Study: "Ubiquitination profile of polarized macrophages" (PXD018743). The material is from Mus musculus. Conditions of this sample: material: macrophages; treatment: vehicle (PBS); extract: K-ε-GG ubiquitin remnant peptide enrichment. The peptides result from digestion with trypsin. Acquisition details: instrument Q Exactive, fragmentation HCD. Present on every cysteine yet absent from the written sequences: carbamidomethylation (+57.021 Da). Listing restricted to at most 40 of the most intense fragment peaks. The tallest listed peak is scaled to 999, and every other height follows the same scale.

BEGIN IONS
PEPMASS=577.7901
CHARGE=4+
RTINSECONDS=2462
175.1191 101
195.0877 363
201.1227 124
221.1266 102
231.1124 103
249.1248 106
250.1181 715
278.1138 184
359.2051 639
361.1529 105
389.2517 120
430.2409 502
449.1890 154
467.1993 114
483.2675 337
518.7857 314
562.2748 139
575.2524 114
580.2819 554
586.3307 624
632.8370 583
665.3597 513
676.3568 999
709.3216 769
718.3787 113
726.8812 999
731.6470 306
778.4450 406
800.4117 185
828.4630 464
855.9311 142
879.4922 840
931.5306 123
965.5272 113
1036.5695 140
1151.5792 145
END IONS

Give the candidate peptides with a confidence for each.
GHNGTIEFTSLDAHK[+114.0429]GVAPSR
Chance of being right: 99%

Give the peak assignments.
* 175.12 = y1
* 195.09 = b2
* 201.12 = internal-SL
* 221.13 = internal-FT-CO
* 231.11 = internal-FT-H2O
* 249.12 = internal-FT
* 359.21 = y3
* 430.24 = y4
* 449.19 = b5-H2O
* 467.20 = b5
* 483.27 = y8^2
* 518.79 = y9^2
* 562.27 = b6-H2O
* 580.28 = b6
* 586.33 = y6
* 632.84 = y11^2
* 676.36 = y12^2
* 709.32 = b7
* 726.88 = y13^2
* 800.41 = y14^2
* 828.46 = y7
* 855.93 = y15-H2O^2
* 965.53 = y8
* 1036.57 = y9

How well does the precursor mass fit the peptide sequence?
Since the calculated m/z is 577.7912, the error works out to -1.9 ppm.

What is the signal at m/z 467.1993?
Assignment for m/z 467.1993: b5, i.e. the first 5 residues (GHNGT), charge 1+.

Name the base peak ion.
The peak at m/z 726.8812 is y13^2: the last 13 residues (TSLDAHKGVAPSR), charge 2+.